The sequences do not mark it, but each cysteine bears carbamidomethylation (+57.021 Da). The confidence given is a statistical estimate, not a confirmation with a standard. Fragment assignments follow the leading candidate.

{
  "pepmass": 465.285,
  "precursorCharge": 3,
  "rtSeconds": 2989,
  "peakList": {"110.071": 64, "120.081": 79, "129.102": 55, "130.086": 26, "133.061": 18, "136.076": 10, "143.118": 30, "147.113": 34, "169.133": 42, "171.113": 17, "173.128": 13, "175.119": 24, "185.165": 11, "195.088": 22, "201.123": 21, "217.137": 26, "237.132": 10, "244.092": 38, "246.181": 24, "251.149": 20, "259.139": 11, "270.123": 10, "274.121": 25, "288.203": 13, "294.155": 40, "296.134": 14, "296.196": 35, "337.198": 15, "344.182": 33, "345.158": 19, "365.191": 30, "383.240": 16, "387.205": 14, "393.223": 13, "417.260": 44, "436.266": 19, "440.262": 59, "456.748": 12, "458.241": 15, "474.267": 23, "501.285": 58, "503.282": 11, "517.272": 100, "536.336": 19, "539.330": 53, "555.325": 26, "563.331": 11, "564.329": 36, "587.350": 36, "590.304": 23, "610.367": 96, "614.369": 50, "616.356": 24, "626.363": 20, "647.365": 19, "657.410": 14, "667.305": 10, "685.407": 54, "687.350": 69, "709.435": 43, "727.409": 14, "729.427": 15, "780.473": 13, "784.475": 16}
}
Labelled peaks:
imm. H: 110.071
y1-18: 129.102
y1-17: 130.086
y1: 147.113
y2: 246.181
b4(2+): 251.149
internal VGH: 294.155
internal CLA: 345.158
internal AVGH: 365.191
y3: 383.240
internal LCL: 387.205
internal VGHV: 393.223
y4: 440.262
internal LCLA: 458.241
b4: 501.285
y5: 539.330
y6: 610.367
b5: 614.369
a6: 657.410
b6: 685.407
y7: 709.435
y8: 780.473
b7: 784.475
Possible sequences:
* KVLCLAVAVGHVK: very strong, 99%
Modifications: only the fixed ones
Chemical formula: C63H112N18O15S
Calculated mass: 1392.8275 Da
Intensity explained: 44%
Cleavages seen: 9 of 12
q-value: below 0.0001
Taxon: Homo sapiens
Neutral mass: 1392.833 Da
Probable co-eluting peptide: RLFFTTASAHLK (3+), giving b3 417.260, y5 555.325, b4 564.329, y6 626.363, y7 727.409

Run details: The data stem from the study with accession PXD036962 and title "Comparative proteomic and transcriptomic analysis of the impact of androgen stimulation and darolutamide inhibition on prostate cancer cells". This sample is of Homo sapiens origin. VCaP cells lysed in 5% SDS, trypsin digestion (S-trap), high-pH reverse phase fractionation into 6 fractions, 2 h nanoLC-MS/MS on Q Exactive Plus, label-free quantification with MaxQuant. Sample details: strain: VCaP; material: prostate cancer cell line. The protease here was trypsin. Setup: Q Exactive Plus, HCD.